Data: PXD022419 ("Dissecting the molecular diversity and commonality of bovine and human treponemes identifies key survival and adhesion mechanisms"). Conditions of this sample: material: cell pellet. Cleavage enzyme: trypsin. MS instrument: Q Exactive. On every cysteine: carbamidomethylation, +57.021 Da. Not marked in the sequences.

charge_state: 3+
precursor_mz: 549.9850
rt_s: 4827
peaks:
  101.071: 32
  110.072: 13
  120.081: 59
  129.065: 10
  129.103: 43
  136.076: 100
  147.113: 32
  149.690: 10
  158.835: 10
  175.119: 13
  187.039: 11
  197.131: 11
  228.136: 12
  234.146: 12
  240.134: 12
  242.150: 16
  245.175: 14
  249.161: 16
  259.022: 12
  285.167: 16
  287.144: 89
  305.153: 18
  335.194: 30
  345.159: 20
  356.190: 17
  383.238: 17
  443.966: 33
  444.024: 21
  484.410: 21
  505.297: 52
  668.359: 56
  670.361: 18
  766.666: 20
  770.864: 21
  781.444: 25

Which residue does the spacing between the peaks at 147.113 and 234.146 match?
Subtraction gives 87.033, which matches the residue mass of serine (S) (87.032).

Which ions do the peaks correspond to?
m/z 101.071: immonium Q
m/z 129.103: y1-H2O
m/z 136.076: immonium Y
m/z 147.113: y1
m/z 228.136: b2
m/z 234.146: y2
m/z 335.194: y3
m/z 356.190: b3
m/z 505.297: y5
m/z 668.359: y6
m/z 781.444: y7

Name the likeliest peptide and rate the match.
NLQIIEGVLYGITSK
How sure: 0.99

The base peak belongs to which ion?
The ion observed at m/z 136.076 is immonium Y. It represents the immonium ion of tyrosine.

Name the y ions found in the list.
y1, y2, y3, y5, y6 and y7.